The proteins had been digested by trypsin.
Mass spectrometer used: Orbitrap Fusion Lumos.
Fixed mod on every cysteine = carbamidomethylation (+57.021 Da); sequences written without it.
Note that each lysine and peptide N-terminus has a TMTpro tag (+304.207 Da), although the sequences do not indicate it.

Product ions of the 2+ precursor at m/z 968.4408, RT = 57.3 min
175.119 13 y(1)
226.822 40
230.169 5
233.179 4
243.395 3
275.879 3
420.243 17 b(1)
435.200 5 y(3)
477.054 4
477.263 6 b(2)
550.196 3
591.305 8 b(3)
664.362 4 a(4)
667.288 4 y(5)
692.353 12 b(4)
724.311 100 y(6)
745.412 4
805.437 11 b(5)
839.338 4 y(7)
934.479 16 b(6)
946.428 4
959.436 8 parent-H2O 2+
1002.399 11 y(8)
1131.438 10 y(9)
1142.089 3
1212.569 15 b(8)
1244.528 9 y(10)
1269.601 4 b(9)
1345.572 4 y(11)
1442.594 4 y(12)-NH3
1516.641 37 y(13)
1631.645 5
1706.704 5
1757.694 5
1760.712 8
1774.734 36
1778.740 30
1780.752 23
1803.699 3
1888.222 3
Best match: DGNTIEYDGMTMER (prob. 99%)
Theoretical neutral mass: 1934.8675 Da
Precursor mass error: -0.2 ppm
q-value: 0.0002